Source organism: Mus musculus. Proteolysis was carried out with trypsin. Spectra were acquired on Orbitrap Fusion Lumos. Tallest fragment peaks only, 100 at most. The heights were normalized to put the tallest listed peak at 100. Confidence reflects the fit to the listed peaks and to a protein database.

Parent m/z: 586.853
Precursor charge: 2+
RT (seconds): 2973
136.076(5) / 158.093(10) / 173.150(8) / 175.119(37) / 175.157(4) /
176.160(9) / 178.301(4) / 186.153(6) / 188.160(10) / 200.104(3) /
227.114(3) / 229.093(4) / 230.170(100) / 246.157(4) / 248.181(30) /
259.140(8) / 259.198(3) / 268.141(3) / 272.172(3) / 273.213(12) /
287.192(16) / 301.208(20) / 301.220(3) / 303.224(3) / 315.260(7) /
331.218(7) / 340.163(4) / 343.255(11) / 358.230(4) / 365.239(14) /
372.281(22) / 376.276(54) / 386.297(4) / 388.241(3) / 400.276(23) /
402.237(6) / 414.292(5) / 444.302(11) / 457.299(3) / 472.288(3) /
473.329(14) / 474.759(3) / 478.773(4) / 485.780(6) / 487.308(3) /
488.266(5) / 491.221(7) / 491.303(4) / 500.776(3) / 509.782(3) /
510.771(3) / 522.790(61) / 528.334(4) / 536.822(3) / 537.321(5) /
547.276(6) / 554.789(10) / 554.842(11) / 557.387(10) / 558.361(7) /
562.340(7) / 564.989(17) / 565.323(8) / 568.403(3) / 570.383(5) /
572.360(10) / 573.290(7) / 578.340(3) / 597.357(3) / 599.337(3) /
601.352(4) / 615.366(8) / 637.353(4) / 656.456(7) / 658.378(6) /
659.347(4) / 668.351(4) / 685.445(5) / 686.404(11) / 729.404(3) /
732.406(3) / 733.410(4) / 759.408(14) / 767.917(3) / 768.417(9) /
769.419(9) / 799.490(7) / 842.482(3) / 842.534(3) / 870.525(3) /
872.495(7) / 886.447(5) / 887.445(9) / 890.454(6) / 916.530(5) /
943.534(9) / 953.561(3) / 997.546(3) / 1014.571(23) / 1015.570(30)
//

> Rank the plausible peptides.
1. [TMT6plex]-AINSALAQR (0.99)

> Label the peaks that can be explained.
y_1-NH3+ (158.093) | y_1+ (175.119) | intact tag (230.170) | a_1+ (273.213) | b_1+ (301.208) | a_2+ (386.297) | b_2+ (414.292) | b_3+ (528.334) | precursor-NH3++ (578.340) | b_4-H2O+ (597.357) | b_4+ (615.366) | b_5+ (686.404) | y_7+ (759.408) | b_6+ (799.490) | a_7+ (842.534) | b_7+ (870.525) | y_8+ (872.495)

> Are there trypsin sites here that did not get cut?
Count: 0.

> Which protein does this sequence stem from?
Transcription initiation factor IIA subunit 2 (Gtf2a2, Q80ZM7), residues 43 to 51.

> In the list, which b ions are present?
b1, b2, b3, b4, b5, b6 and b7.